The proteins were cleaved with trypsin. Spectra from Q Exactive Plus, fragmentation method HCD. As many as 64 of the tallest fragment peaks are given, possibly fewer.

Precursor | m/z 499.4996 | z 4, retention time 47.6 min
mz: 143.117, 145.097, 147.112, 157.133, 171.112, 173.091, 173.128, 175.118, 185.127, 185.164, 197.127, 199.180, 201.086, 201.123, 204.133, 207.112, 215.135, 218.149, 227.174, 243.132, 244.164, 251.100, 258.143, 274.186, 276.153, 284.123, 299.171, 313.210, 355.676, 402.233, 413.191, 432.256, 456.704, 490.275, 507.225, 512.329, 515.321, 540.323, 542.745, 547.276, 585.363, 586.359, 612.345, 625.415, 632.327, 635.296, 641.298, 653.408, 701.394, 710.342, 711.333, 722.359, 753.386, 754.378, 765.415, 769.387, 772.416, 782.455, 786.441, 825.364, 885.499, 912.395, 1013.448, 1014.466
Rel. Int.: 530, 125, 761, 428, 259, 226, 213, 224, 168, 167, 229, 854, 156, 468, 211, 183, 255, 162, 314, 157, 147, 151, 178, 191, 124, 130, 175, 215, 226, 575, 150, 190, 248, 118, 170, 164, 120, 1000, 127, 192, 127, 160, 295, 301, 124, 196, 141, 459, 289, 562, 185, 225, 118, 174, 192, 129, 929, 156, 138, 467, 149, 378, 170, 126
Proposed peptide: AIRAQIEEATSDYDREK
Confidence in the match: 0.99
Formula: C83H135N25O32 | Monoisotopic mass: 1993.9705 Da | Precursor mass error: -0.6 ppm | Cleavages seen: 13 of 16 | Observed mass: 1993.969 Da | Residues the ladder does not order: A1-I2, R3-Q5
Assignments: 540.32 b5, 147.11 y1, 710.34 y5, 825.36 y6, 653.41 b6, 157.13 a2, 912.40 y7, 625.42 a6, 456.70 y7(2+), 355.68 y5(2+), 765.42 b7-NH3, 547.28 y4, 432.26 y3, 258.14 y2-H2O, 1013.45 y8, 507.23 y8(2+), 185.13 b2, 512.33 a5, 782.46 b7, 413.19 y6(2+), 542.75 y9(2+), 276.15 y2